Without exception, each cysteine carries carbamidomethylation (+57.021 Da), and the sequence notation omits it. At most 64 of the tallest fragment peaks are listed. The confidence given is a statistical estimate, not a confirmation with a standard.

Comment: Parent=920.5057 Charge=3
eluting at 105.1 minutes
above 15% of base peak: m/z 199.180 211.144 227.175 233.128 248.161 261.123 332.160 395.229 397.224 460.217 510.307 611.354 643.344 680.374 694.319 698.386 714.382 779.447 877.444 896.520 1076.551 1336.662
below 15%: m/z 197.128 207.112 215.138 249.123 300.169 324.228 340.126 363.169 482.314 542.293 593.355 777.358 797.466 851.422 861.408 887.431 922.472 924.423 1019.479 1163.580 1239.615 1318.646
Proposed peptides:
- LIPIWITSVVSTIPYAQYATFFTK (strong, 90%)
PTMs: none
Molecular formula: C136H203N27O34
Calculated mass: 2758.4986 Da
Share of listed intensity explained: 61%
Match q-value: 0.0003
Observed mass: 2758.495 Da
Ions assigned:
* 248.161 = y2 +TK
* 395.229 = y3 +F
* 542.293 = y4 +F
* 643.344 = y5 +T
* 714.382 = y6 +A
* 877.444 = y7 +Y
* 1076.551 = y9 +AQ
* 1239.615 = y10 +Y
* 1336.662 = y11 +P
* 227.175 = b2 +LI
* 324.228 = b3 +P
* 1318.646 = y11-H2O
* 199.180 = a2
* 332.160 = internal PYA
* 363.169 = internal YAQ
* 397.224 = internal PIW
* 460.217 = internal PYAQ
* 510.307 = internal IPIW
* 611.354 = internal PIWIT
* 694.319 = internal PYAQYA
* 698.386 = internal PIWITS

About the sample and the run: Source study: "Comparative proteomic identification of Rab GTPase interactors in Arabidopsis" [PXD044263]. Sample from Arabidopsis thaliana. Experimental condition: strain: Col-0; material: roots; treatment: naphthyl acetic acid; dose: 5 µM; time: 3 days after treatment (17 days growth); medium: 0.3x Murashige and Skoog, 1% sucrose, liquid; extract: anti-GFP co-immunoprecipitation of crosslinked microsomes. Peptides were produced with trypsin as the protease. Instrument used: Q Exactive.